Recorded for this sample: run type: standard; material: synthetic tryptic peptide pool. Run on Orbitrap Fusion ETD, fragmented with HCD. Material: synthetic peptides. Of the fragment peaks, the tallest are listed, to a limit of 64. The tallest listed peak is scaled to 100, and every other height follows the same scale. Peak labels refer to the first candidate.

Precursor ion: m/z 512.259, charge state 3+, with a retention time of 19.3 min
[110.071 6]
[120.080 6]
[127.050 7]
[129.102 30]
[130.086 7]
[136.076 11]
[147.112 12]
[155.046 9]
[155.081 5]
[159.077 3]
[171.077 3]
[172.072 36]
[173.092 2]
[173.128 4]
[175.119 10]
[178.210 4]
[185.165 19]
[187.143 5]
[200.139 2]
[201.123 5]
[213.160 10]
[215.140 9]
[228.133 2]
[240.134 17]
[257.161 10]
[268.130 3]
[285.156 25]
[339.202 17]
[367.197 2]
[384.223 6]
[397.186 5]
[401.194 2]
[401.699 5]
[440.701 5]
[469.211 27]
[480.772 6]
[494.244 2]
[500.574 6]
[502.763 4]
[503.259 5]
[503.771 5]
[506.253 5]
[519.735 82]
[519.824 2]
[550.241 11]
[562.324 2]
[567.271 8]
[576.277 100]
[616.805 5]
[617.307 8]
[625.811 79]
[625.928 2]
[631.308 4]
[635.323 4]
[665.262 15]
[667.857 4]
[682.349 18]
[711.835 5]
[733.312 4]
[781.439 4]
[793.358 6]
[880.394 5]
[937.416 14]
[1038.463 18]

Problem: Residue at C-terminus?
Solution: Arginine, written R.

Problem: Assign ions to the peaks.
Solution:
mz,ion
175.12,y(1)
550.24,y(4)
665.26,y(5)
793.36,y(6)
397.19,y(6)²⁺
880.39,y(7)
440.70,y(7)²⁺
937.42,y(8)
469.21,y(8)²⁺
1038.46,y(9)
519.74,y(9)²⁺
576.28,y(10)²⁺
625.81,y(11)²⁺
682.35,y(12)²⁺
172.07,b(2)
285.16,b(3)
384.22,b(4)
567.27,y(10)-H2O²⁺
616.81,y(11)-H2O²⁺
155.05,b(2)-NH3
268.13,b(3)-NH3
367.20,b(4)-NH3
257.16,a(3)
506.25,prec-H2O³⁺
159.08,int. TG
185.17,int. IV-CO
187.14,int. IT-CO
200.14,int. NI-CO
213.16,int. IV
215.14,int. IT
228.13,int. NI
617.31,y(11)-H2O²⁺ 13C

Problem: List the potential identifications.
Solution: GNIVITGSKDNTC(+57.02)R - near certain

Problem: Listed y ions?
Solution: y1, y4, y5, y6, y7, y8, y9, y10, y11 and y12.

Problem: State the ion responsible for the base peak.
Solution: The ion at m/z 576.277 is y(10)²⁺, corresponding to the last 10 residues (ITGSKDNTCR), charge 2+.

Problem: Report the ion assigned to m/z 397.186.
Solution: Peak at m/z 397.186, assigned y(6)²⁺: the last 6 residues (KDNTCR), charge 2+.